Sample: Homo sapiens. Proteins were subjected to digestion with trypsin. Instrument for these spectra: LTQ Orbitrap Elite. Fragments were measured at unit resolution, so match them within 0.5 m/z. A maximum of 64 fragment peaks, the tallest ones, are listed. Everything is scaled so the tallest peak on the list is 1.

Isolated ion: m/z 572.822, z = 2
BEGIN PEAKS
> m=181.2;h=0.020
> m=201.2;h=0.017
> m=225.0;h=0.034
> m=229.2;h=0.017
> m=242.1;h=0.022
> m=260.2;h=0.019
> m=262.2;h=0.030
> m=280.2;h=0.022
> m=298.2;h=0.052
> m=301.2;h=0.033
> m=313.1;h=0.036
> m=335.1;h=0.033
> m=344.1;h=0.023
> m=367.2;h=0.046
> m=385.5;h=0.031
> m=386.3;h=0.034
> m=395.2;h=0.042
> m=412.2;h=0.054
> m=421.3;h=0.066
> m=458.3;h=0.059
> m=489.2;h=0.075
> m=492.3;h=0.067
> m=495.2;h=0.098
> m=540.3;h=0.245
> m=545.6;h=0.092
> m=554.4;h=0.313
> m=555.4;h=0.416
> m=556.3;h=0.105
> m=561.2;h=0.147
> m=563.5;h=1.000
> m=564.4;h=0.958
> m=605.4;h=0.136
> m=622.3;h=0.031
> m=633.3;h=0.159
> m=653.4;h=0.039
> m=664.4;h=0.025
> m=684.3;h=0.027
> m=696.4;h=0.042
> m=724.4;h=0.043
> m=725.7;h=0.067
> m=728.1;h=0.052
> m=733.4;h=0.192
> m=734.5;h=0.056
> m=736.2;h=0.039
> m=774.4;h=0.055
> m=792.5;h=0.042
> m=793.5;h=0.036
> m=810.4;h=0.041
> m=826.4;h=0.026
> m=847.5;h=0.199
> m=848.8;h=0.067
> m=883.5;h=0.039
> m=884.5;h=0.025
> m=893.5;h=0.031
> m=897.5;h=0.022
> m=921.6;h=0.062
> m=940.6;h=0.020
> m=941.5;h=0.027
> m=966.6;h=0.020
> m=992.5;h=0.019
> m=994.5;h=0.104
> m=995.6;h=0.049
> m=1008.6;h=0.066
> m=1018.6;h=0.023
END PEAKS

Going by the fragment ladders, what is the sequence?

The precursor is at m/z 572.822, its charge is 2+, and its neutral mass is 1143.629 Da.

Start at 19.018 (water plus a proton) and follow the y series from the C-terminus:
y? 298.2: +279.2 = an unassigned stretch
y? 412.2: +114.0 = N
y? 540.3: +128.1 = K/Q
y? 653.4: +113.1 = L/I
y? 724.4: +71.0 = A
Step from the final y ion to the whole peptide (MH+): 420.2 = an unassigned stretch

With a proton (1.007) as the starting point, the b ladder from the N-terminus reads:
b? 421.3: +420.3 = an unassigned stretch
b? 492.3: +71.0 = A
b? 605.4: +113.1 = L/I
b? 733.4: +128.0 = K/Q
b? 847.5: +114.1 = N
b? 994.5: +147.0 = F
Step from the last b ion to MH+ less water: 132.1 = an unassigned stretch

Putting the steps together: (420.3 Da)AL(K/Q)NF(132.1 Da). This is not a full sequence. L = Leu or Ile.

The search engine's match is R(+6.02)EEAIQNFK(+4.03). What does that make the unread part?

The gap of 420.3 is R(+6.02)EE, calculated 420.206.
The gap of 132.1 is K(+4.03), calculated 132.120.
The peptide's calculated mass is 1143.628 Da.

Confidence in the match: confident
Fragment ions: y2 (298.2); y3 (412.2); y4 (540.3); y5 (653.4); y6 (724.4); b3 (421.3); b4 (492.3); b5 (605.4); b6 (733.4); b7 (847.5); b8 (994.5); y2-H2O (280.2); y3-NH3 (395.2); precursor-H2O²⁺ (563.5); b6+i (734.5); b8+i (995.6)